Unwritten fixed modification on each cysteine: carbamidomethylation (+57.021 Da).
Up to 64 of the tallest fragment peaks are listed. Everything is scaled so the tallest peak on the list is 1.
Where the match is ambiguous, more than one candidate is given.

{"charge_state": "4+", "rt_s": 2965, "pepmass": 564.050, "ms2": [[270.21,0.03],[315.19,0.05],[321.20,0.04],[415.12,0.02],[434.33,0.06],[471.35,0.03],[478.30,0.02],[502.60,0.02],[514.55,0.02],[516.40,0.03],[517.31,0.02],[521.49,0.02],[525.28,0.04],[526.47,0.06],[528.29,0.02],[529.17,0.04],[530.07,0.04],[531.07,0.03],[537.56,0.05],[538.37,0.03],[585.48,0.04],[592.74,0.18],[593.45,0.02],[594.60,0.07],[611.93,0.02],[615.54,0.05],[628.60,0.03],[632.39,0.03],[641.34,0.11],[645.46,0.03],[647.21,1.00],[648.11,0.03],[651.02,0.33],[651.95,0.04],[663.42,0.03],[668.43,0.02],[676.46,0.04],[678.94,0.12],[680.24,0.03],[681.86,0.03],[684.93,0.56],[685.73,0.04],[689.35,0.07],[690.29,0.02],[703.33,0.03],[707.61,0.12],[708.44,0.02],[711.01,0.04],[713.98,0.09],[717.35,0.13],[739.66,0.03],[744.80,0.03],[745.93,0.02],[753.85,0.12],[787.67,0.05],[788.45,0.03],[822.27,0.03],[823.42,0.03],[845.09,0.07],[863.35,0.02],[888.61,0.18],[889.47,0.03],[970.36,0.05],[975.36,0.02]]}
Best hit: NSLYSDCIIEDKTVVLQKK
Posterior probability: 99%
Mods: only the fixed ones
Chemical formula: C98H165N25O33S
Intensity explained: 63%
Backbone bonds with an ion: 10 of 18
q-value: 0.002
Observed mass: 2252.171 Da
Fragment ions: 647.21 is y16(3+), 684.93 is y17(3+), 651.02 is y11(2+), 592.74 is y15(3+), 888.61 is y15(2+), 678.94 is y17-H2O(3+), 707.61 is y12(2+), 641.34 is y16-H2O(3+) or y16-NH3(3+), 713.98 is y18(3+), 845.09 is y14(2+), 615.54 is y5, 315.19 is b3, 680.24 is b6, 822.27 is b7-H2O, 516.40 is y4, 478.30 is b4

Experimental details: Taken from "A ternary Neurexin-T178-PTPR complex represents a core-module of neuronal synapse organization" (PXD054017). The study covers Mus musculus and Rattus norvegicus. Sample conditions: material: brain membrane fraction; genotype: NRX3 knockout; treatment: affinity purification with anti-NRX3; method: Orbitrap Elite, CID top10. Protease for the digest: trypsin. Fragmentation was done with CID. Low-resolution MS/MS; allow 0.5 m/z on fragment masses.